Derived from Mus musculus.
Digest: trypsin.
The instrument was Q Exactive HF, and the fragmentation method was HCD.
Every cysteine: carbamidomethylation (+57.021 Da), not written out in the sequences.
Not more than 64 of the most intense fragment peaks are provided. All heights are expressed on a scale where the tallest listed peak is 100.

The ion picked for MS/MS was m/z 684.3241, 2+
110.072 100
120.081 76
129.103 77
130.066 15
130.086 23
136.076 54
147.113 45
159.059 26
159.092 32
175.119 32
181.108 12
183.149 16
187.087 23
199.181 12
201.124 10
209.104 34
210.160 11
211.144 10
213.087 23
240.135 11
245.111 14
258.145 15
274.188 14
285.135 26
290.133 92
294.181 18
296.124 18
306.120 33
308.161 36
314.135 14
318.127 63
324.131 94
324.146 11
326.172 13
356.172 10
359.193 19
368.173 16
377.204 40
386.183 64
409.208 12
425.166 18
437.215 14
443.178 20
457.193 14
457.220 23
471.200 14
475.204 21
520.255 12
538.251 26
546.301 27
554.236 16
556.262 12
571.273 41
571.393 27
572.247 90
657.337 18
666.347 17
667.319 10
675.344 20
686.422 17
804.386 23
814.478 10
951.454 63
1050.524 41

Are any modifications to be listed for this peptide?
Negative.

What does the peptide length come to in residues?
It has 11 residues.

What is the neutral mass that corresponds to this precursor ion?
Mass (neutral) 1366.634 Da, computed as (m/z − 1.00728) × 2.

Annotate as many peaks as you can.
a2 = 290.133, imm. F = 120.081, b2 = 318.127, y8 = 951.454, y9 = 1050.524, y1 = 175.119, imm. W = 159.092, y5 = 546.301, y7 = 804.386, y6 = 675.344, y6-H2O = 657.337

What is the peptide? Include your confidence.
MWVFEETVNGR, 0.99

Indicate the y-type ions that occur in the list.
y1, y5, y6, y7, y8 and y9.

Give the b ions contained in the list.
b2.

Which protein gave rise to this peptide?
Glycerol-3-phosphate dehydrogenase 1-like protein (Gpd1l, Q3ULJ0), residues 40 to 50.

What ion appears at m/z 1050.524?
The signal at m/z 1050.524 is annotated y9: the last 9 residues (VFEETVNGR), charge 1+.